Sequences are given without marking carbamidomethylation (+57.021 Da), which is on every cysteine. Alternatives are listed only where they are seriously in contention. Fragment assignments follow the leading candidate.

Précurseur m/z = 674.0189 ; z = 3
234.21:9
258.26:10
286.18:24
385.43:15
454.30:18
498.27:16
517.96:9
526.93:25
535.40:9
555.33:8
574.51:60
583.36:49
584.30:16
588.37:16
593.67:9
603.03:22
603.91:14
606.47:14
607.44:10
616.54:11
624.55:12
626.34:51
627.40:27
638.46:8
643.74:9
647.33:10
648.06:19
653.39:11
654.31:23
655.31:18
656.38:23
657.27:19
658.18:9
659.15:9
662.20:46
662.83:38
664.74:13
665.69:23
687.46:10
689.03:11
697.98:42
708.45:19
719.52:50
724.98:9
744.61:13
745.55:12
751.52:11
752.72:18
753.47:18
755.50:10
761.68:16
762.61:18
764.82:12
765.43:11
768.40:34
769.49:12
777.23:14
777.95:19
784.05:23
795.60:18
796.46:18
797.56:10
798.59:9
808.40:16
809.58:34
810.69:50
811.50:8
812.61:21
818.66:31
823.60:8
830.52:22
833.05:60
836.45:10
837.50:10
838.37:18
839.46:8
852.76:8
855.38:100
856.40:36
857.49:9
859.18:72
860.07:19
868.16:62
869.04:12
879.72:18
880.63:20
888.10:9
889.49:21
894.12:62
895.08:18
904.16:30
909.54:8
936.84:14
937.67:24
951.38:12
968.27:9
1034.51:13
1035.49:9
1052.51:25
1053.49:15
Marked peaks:
mz,ion
234.21,y2
286.18,b2
454.30,y4
498.27,b4
535.40,y10++
555.33,b5
574.51,b11-H2O++
583.36,y5 or b11++
626.34,b6
627.40,b6 13C
654.31,y6
697.98,y13++
719.52,b14++
768.40,y7
769.49,y7 13C
784.05,b15++
812.61,b16++
818.66,y16++
836.45,b8
838.37,y8-NH3
839.46,y8-NH3 13C
855.38,y8
856.40,y8 13C
868.16,y17++
894.12,b17++
937.67,b18++
1052.51,b10 or y10-NH3
Rank 1: WVVIGAPLDTLSNAEGYSK [high, 99%]
Mods: none
Calculated monoisotopic mass: 2019.0313 Da
Precursor mass error: +1.8 ppm
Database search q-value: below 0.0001
Neutral mass: 2019.035 Da

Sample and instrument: organism=Magallana gigas. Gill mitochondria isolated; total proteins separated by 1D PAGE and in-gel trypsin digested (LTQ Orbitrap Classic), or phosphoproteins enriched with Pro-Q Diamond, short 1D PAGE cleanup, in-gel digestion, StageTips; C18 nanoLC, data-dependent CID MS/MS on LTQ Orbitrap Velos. Conditions of this sample: material: gill mitochondria; extract: phosphoprotein-enriched mitochondrial proteins. Enzyme: trypsin. MS2 resolution: low (0.5 m/z tolerance).